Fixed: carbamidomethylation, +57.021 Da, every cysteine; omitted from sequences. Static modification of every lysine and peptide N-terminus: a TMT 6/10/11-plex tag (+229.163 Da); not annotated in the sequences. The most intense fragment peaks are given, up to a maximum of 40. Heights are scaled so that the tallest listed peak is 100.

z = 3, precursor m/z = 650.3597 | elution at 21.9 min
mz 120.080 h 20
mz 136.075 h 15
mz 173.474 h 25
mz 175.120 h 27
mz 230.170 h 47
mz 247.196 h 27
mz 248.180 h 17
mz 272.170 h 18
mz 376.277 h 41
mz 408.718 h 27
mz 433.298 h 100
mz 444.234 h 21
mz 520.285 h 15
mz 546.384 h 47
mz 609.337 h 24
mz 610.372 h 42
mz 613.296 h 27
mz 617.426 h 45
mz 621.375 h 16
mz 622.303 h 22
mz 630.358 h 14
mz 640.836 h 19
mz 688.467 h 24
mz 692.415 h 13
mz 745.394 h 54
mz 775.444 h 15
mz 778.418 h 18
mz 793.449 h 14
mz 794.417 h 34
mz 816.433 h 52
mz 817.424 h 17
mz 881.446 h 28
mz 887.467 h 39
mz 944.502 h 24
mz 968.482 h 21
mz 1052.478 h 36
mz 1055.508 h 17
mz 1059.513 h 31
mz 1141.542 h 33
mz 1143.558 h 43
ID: TDALDAAGN(deam)TTAAIGK
ID confidence: firm, 98%
Close rivals: n/a
Modified residues: deamidation on N9
Theoretical neutral mass: 1948.0519 Da
Precursor error: +2.8 ppm
Matched intensity: 44%
Backbone bonds with an ion: 11 of 15
Order not shown by the fragments: T1-L4
Peaks accounted for:
y2	433.298
b5	745.394
b6	816.433
y3	546.384
intact tag	230.170
y4	617.426
y1	376.277
b7	887.467
b9	1059.513
y5	688.467
b8	944.502
b4	630.358

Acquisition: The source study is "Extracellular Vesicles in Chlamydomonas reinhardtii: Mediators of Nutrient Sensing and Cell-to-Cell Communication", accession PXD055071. Origin (species): Chlamydomonas reinhardtii. Sample details: material: extracellular vesicles from culture medium. Enzyme: trypsin. MS instrument: Orbitrap Fusion | fragmentation: HCD.